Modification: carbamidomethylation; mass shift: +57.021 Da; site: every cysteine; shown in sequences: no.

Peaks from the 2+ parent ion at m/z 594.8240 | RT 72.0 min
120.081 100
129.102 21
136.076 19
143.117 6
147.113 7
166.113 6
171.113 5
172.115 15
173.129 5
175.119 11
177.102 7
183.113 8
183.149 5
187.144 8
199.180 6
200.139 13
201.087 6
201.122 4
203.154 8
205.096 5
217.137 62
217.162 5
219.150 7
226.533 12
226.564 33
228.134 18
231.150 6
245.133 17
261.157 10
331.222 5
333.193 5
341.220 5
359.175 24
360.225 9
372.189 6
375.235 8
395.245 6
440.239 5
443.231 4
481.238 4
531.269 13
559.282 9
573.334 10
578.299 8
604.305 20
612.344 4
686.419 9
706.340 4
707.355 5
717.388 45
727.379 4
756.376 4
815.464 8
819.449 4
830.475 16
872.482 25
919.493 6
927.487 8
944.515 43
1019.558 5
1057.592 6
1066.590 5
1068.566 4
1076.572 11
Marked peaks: 375.235 y3 +RIS; 604.305 y5 +ND; 717.388 y6 +L; 830.475 y7 +I; 944.515 y8 +N; 1057.592 y9 +L; 245.133 b2 +ML; 359.175 b3 +N; 201.122 y2-H2O; 927.487 y8-NH3; 217.137 a2; 341.220 int LNI
Top candidate: MLNILNDRIS (confidence 99%)
Modified residues: none; Calculated monoisotopic mass: 1187.6332 Da; Cleavages seen: 6 of 9; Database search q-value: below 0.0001; Neutral mass: 1187.633 Da

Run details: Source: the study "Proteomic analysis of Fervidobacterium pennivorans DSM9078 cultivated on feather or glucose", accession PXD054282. The origin of the sample is Fervidobacterium pennivorans DSM 9078. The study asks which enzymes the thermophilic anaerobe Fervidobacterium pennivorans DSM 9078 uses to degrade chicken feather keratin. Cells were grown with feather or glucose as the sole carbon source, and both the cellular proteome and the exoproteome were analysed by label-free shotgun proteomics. Experimental condition: strain: DSM 9078; genome: CP003260. Cleavage enzyme: trypsin. Recorded on Orbitrap Exploris 480.